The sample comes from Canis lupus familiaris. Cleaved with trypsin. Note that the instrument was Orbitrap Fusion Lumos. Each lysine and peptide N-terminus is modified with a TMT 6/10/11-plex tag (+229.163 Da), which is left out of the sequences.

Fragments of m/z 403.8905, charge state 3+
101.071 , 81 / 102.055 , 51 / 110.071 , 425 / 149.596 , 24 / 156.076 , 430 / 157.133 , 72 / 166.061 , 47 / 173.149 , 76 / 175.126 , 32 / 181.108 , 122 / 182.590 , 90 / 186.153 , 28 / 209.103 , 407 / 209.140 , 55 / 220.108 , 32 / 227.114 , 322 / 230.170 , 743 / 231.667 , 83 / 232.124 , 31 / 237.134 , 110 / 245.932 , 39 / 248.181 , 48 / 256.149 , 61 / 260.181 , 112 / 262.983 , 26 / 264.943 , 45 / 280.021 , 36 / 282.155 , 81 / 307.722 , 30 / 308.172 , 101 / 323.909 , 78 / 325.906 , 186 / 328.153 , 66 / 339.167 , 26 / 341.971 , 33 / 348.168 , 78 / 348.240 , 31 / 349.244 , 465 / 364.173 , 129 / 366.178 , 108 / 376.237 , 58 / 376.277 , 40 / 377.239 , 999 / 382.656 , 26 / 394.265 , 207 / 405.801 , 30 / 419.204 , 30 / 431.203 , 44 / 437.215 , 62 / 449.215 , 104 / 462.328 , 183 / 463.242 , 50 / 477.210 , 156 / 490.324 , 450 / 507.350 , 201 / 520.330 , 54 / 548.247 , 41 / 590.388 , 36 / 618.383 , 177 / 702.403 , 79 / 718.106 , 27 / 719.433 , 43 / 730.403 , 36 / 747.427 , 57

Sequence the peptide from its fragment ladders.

Precursor: m/z 403.8905; charge: 3+; neutral mass: 1208.650 Da.

y ions: C-terminus first, starting mass water plus a proton (19.018):
y1 156.076: +137.058 = H
y2 227.114: +71.038 = A
y3 364.173: +137.059 = H
y4 463.242: +99.069 = V
Last y -> MH+ (whole peptide): 746.41 = a stretch that the mass alone does not identify

b ladder, starting at 1.007 for a proton, read from the N-terminus:
b1 377.239: +376.232 = F with the terminal +229.16
b2 490.324: +113.085 = L/I
b3 618.383: +128.059 = Q
b4 747.427: +129.044 = E

The assignment is FIQEVHAH, and calculation gives its mass as 1208.650 Da. Telling L from I takes more than these masses.

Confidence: 0.99
Interpreted peaks: 101.071 Q immonium | 102.055 E immonium | 110.071 H immonium | 156.076 y1 | 182.590 y3++ | 209.103 y2-H2O | 209.140 int(VH-CO) | 227.114 y2 | 230.170 cleaved tag | 232.124 y4++ | 237.134 int(VH) | 308.172 int(VHA) | 348.168 int(EVH-H2O) | 349.244 a1 | 364.173 y3 | 366.178 int(EVH) | 377.239 b1 | 437.215 int(EVHA) | 462.328 a2 | 463.242 y4 | 490.324 b2 | 590.388 a3 | 618.383 b3 | 719.433 a4 | 730.403 b4-NH3 | 747.427 b4